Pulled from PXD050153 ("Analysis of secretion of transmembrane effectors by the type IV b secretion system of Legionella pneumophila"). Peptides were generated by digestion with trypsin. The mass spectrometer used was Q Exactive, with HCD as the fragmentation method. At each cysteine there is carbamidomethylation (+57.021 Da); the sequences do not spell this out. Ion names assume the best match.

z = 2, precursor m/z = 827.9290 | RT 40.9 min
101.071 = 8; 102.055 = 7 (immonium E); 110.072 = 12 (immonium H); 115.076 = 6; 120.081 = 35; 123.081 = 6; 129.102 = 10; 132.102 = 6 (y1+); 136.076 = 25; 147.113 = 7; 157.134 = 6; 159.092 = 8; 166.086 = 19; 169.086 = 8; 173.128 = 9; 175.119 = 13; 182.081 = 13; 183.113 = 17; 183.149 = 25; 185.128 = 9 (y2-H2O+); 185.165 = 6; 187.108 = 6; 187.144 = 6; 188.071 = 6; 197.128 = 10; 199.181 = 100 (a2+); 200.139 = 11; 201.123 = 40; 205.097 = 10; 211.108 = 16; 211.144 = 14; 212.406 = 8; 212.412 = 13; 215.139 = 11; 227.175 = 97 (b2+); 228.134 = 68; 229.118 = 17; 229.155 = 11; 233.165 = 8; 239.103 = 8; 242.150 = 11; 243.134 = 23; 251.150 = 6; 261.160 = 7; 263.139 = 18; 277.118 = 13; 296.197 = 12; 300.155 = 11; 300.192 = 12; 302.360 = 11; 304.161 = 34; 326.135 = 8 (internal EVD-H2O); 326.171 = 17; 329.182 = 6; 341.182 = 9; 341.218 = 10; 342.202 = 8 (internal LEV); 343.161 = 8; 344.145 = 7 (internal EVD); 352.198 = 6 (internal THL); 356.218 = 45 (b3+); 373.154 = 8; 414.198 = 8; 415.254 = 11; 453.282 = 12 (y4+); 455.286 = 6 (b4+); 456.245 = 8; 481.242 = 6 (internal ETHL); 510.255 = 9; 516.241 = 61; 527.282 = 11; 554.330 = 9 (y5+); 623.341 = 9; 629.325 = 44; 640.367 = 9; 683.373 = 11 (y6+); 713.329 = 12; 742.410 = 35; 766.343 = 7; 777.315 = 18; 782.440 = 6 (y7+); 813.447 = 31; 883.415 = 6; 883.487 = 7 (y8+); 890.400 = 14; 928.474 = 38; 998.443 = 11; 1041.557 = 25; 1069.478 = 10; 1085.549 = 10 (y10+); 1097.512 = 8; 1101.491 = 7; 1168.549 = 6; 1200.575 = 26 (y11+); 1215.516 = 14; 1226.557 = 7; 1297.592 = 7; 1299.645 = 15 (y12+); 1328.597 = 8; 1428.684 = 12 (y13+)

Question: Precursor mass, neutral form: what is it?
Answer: Using (m/z − 1.00728) × 2, the mass is 1653.843 Da.

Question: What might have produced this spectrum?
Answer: LLEVDSDTVETHLAL
Reliability: 0.99

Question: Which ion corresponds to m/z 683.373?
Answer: That's y6+ at m/z 683.373, in other words the last 6 residues (ETHLAL), charge 1+.

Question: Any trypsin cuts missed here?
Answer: Missed cleavages: none.

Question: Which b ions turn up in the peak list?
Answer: b2, b3 and b4.

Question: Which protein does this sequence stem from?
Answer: Lipopolysaccharide assembly protein B (lapB, A0AAN5PF31), residues 61 to 75.